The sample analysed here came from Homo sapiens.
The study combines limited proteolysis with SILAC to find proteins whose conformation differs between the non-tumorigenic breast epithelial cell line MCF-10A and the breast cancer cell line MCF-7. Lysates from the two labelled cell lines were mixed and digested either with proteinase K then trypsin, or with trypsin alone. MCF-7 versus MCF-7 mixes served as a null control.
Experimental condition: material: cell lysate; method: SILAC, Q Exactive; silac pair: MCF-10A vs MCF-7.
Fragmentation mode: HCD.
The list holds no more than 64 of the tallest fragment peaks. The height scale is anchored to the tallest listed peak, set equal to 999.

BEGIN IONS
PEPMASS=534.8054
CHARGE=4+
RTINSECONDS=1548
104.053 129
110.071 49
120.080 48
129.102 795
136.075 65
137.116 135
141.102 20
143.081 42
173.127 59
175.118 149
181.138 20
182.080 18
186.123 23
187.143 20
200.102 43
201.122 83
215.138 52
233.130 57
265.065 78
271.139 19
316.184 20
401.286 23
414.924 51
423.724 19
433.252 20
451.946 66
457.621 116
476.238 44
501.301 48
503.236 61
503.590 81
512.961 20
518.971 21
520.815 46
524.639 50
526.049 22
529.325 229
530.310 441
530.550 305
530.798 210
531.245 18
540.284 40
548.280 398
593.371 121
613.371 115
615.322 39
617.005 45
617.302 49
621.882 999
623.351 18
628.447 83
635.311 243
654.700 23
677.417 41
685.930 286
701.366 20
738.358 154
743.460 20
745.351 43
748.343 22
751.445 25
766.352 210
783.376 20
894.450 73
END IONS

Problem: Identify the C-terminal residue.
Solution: R, that is, arginine.

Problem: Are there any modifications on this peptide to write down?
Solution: Modifications to report: none.

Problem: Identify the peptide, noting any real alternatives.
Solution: RLYDSMKGKGTRDKVLIR (confidence 99%)

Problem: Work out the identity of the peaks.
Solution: 104.053: Imm-M, 136.075: Imm-Y, 175.118: y1, 186.123: int. KG, 401.286: y3, 414.924: y11+++, 433.252: b3, 457.621: y12+++, 476.238: b8++, 501.301: y13+++, 503.590: b13+++, 520.815: y9-NH3++, 529.325: y9++, 530.310: y14+++, 530.550: precursor-NH3++++, 530.798: precursor-NH3++++ isotope, 540.284: b9++, 548.280: b4, 593.371: y10++, 613.371: y11-NH3++, 617.005: b16+++, 617.302: b5-H2O, 621.882: y11++, 628.447: y5, 635.311: b5, 654.700: b17+++, 677.417: y12-NH3++, 685.930: y12++, 738.358: a6, 748.343: b6-H2O, 751.445: y13++, 766.352: b6, 894.450: b7

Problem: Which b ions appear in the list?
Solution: b3, b4, b5, b6, b7, b8, b9, b13, b16 and b17.